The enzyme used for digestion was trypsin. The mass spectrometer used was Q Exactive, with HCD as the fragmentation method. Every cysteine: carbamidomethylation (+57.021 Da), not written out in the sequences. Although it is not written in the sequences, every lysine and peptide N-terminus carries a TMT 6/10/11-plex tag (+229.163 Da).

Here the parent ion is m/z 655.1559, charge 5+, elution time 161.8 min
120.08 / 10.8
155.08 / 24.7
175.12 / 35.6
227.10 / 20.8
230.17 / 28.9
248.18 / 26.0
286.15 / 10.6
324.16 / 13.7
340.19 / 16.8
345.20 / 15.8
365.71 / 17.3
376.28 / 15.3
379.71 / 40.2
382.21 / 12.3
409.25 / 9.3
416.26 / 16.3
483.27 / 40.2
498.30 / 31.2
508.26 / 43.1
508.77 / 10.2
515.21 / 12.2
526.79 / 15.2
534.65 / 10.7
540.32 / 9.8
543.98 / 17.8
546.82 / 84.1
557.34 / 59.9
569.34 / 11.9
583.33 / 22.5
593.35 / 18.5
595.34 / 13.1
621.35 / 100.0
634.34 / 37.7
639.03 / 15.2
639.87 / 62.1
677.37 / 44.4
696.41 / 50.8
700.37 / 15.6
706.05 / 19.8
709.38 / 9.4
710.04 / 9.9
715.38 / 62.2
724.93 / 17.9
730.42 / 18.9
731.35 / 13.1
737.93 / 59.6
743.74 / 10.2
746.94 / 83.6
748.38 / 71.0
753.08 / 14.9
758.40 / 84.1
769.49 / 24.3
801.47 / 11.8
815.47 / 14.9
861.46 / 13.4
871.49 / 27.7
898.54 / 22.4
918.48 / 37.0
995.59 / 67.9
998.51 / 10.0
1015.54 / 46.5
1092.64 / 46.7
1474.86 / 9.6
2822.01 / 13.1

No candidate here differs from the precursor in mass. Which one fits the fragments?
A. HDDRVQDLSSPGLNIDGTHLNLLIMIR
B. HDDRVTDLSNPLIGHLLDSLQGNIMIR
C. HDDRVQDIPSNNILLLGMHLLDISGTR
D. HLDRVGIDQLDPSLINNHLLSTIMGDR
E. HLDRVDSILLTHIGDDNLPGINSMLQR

E.

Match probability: 0.99
Fragment matches: [(175.12, "y1"), (416.26, "y3"), (634.34, "y5"), (748.38, "y6"), (861.46, "y7"), (918.48, "y8"), (1015.54, "y9"), (595.34, "b3"), (483.27, "b6^2"), (526.79, "b7^2"), (583.33, "b8^2"), (639.87, "b9^2"), (696.41, "b10^2"), (746.94, "b11^2"), (498.30, "b11^3"), (815.47, "b12^2"), (543.98, "b12^3"), (639.03, "b15^3"), (677.37, "b16^3"), (715.38, "b17^3"), (753.08, "b18^3"), (286.15, "y2-NH3"), (731.35, "y6-NH3"), (998.51, "y9-NH3"), (1474.86, "b11-H2O"), (737.93, "b11-H2O^2"), (155.08, "internal PG"), (382.21, "internal NLPG"), (230.17, "whole tag")]